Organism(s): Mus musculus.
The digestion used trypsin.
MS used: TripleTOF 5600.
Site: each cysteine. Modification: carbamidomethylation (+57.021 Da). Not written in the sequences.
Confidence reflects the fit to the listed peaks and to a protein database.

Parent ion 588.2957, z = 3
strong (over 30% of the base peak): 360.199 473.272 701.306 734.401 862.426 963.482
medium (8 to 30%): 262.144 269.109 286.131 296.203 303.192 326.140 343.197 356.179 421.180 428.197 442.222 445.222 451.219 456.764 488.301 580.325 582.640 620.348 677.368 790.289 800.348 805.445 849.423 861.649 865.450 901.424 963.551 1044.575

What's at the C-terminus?
Residue: arginine (R).

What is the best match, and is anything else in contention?
PGWSCLVTGAGGFLGQR - 0.99

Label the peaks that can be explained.
360.199  y(3)
428.197  b(4)
620.348  y(5)
677.368  y(6)
701.306  b(6)
734.401  y(7)
805.445  y(8)
901.424  b(8)
963.482  y(10)
1044.575  y(11)-H2O